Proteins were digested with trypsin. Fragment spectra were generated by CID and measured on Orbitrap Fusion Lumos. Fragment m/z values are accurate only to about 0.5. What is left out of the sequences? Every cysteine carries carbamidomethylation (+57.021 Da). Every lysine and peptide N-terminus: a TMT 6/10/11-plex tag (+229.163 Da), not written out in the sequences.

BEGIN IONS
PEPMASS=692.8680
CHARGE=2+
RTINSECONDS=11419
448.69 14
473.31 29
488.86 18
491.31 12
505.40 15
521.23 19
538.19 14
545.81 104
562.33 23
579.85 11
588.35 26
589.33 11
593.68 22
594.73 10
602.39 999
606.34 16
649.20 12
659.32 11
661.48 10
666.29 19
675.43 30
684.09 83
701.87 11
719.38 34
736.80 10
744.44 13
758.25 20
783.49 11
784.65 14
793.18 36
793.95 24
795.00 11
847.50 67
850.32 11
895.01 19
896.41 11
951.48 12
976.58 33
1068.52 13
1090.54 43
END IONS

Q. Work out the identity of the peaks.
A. 719.38 (b4), 847.50 (b5 +Q), 976.58 (b6 +E), 1090.54 (b7 +N), 588.35 (b3-H2O), 684.09 (parent-H2O²⁺)

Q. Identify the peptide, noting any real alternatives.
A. TFQLQENLY [0.99]

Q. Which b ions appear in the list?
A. b4, b5, b6 and b7.

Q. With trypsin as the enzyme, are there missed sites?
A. Missed sites: 0.

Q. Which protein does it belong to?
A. Glycerate kinase (Glyctk, Q0VGK3), residues 74 to 82.

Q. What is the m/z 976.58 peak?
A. That peak, m/z 976.58, is b6: the first 6 residues (TFQLQE), charge 1+.